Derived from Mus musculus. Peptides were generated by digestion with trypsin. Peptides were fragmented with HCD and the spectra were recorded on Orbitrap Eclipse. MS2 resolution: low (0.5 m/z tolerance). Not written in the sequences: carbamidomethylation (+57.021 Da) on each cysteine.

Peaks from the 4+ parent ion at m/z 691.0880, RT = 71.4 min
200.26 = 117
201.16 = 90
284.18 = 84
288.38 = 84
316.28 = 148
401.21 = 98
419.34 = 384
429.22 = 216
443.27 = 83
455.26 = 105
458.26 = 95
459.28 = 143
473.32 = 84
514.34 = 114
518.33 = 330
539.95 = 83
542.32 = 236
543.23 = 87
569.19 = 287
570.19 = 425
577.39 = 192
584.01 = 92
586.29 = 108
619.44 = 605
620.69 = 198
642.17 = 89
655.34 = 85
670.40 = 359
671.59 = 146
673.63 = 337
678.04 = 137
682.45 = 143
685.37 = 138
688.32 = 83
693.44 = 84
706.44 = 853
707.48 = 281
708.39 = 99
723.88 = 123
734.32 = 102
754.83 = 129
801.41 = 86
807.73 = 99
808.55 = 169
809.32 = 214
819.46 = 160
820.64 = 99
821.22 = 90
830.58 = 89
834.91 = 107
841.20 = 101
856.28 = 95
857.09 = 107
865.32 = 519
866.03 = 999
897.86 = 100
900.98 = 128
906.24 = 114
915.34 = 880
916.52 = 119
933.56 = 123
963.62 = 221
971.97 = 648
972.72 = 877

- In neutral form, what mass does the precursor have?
  2760.323 Da, found by subtracting 1.00728 from the m/z and multiplying the difference by 4.

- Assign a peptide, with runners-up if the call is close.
  LGLYTNTEHHSMTEDVNLSTVMLR - 0.99

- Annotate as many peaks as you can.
  284.18 b3
288.38 y2
419.34 y3
518.33 y4
584.01 b10++
619.44 y5
706.44 y6
707.48 y6 M+1
754.83 y13++
819.46 y7
820.64 y7 M+1
865.32 b15++
915.34 b16++
933.56 y8
971.97 b17++